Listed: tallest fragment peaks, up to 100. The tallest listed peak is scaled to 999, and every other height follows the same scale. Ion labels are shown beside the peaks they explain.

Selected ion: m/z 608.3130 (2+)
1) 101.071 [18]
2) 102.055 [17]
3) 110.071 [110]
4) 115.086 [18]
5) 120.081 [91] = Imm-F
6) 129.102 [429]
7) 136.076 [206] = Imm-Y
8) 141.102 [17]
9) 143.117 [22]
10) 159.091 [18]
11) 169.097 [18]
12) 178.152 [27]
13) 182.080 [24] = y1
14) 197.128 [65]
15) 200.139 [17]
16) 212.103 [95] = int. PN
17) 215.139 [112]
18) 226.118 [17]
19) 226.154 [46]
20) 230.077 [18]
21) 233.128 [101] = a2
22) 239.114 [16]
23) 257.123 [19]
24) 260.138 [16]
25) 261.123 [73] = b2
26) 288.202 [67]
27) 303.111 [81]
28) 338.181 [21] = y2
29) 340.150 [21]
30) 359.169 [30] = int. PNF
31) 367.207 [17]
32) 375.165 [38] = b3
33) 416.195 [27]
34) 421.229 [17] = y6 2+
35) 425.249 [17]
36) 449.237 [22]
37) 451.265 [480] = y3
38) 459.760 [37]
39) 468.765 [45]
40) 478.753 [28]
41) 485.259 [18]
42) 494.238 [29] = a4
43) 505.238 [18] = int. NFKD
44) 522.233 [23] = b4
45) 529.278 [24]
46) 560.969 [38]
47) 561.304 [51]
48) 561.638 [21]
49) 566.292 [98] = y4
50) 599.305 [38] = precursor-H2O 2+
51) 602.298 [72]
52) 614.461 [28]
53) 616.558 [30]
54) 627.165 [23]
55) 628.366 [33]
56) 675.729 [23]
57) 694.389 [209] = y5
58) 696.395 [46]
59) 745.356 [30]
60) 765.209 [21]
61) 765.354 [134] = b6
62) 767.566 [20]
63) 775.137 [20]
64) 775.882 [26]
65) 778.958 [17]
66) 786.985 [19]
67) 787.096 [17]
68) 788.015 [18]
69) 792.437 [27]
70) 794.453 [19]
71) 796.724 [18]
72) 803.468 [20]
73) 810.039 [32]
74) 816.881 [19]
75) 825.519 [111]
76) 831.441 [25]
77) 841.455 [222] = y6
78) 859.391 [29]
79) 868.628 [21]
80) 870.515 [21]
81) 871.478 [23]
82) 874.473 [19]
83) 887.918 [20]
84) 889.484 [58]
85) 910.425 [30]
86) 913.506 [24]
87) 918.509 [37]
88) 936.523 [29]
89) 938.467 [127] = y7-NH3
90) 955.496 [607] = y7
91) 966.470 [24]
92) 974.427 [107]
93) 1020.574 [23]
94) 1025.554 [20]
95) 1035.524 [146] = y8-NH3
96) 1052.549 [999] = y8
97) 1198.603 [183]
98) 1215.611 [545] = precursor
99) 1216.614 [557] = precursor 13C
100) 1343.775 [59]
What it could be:
1) YPNFKDIRY 0.99
Modifications: none
Molecular formula: C58H82N14O15
Mass error: +2.5 ppm
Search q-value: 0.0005
Observed mass: 1214.611 Da
Residues the ladder does not order: none

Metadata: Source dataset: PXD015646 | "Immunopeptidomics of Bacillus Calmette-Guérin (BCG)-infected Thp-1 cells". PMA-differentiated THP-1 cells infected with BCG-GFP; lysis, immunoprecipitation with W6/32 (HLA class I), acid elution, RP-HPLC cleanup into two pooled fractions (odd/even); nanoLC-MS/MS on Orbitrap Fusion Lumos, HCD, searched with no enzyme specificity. Experimental condition: organism: Homo sapiens infected with Mycobacterium bovis BCG; strain: THP-1; material: macrophage-like cells (PMA-differentiated); treatment: infection with BCG-GFP; extract: HLA class I-bound peptides (W6/32 immunoprecipitation); fraction: pooled even HPLC fractions. The experiment did not involve protease digestion of the sample. Acquired on Orbitrap Fusion Lumos.